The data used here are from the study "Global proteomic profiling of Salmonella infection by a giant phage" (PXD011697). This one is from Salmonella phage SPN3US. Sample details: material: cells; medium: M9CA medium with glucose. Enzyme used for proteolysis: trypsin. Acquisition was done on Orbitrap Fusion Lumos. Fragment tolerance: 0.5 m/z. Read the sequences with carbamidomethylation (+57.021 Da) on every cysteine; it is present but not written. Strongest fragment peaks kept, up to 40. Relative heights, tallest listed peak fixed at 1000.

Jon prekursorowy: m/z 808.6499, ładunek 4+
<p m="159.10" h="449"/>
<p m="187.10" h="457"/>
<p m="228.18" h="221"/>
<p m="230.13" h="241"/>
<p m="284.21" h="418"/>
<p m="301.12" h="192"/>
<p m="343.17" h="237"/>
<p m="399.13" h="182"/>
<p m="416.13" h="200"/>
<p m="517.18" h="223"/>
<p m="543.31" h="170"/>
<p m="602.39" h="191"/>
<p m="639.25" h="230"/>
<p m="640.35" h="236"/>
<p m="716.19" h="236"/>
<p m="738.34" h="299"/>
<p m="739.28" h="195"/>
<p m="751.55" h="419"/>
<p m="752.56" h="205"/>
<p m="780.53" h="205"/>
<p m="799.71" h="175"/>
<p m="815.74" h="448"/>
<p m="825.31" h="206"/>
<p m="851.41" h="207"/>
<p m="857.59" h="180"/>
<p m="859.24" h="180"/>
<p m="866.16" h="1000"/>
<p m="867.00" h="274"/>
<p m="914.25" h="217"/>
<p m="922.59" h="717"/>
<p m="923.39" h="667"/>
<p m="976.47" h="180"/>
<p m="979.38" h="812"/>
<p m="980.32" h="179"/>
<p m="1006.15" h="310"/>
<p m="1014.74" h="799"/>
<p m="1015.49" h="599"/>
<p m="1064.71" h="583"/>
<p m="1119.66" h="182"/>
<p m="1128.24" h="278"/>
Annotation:
284.21 y(2)
825.31 y(7)
780.53 y(13)++
866.16 y(15)++
979.38 y(17)++
1064.71 y(19)++
187.10 b(2)
301.12 b(3)
416.13 b(4)
517.18 b(5)
976.47 b(10)
857.59 y(15)-H2O++
1119.66 y(20)-H2O++
399.13 b(4)-NH3
859.24 b(9)-H2O
159.10 a(2)
602.39 y(10)++ or b(12)++
1006.15 b(20)-H2O++ or y(18)-H2O++
1014.74 b(20)++ or y(18)++
Possible sequences:
1. DANDTGSTDVQVALLTAQIN[Deamidated]HLQGHFAEHK [0.40]
2. DANDTGSTDVQVALLTAQINHLQGHFAEHK via the M+1 peak [0.35]
3. DANDTGSTDVQVALLTAQ[Deamidated]INHLQGHFAEHK [0.15]
4. DANDTGSTDVQVALLTAQINHLQ[Deamidated]GHFAEHK [0.05]
Measured neutral mass: 3230.570 Da